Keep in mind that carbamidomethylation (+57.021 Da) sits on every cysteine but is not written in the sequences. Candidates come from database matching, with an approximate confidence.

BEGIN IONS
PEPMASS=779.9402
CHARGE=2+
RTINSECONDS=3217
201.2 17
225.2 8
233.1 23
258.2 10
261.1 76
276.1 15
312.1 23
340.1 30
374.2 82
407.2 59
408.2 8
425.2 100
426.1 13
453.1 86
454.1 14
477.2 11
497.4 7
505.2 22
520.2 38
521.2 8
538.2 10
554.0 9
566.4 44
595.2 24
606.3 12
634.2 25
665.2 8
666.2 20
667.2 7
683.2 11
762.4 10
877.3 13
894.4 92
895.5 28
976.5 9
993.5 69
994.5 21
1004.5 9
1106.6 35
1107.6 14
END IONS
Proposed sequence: (pyro)-QIDILVNNAGIIHR (confidence 0.99)
Modified residues: cyclisation to pyroglutamate on the N-terminus
Molecular formula: C69H115N21O20
Calculated monoisotopic mass: 1557.8627 Da
Cleavages seen: 8 of 13
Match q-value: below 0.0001
From protein: 2-dehydro-3-deoxy-D-gluconate 5-dehydrogenase (kduD, P50842)
Protein positions: 87-100
Organism: Bacillus subtilis
Measured neutral mass: 1557.866 Da
Residues whose order the peaks leave open: Q1-I2, G10-I11, I12-R14
Peak identities: {"225.2": "b2", "312.1": "y2 or a3", "340.1": "b3", "407.2": "y3-18", "425.2": "y3", "426.1": "y3 isotope", "453.1": "b4", "454.1": "b4 isotope", "497.4": "y9^2+", "520.2": "y4-18", "521.2": "y4-18 isotope", "538.2": "y4 or a5", "554.0": "y10^2+", "566.4": "b5", "595.2": "y5", "665.2": "b6", "666.2": "y6", "667.2": "y6 isotope", "762.4": "b7-17", "877.3": "y8-17", "894.4": "y8", "895.5": "y8 isotope", "976.5": "y9-17", "993.5": "y9", "994.5": "y9 isotope", "1004.5": "b10-17", "1106.6": "y10", "1107.6": "y10 isotope"}

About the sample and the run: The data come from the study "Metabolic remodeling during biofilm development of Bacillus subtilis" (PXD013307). This one is from Bacillus subtilis subsp. subtilis NCIB 3610 = ATCC 6051 = DSM 10. Sample conditions: strain: NCIB 3610; material: pellicle biofilm cells; time: 28 h. The sample was digested using trypsin. The spectra were recorded with HCD fragmentation. Fragment masses are of low resolution, good to about 0.5 m/z.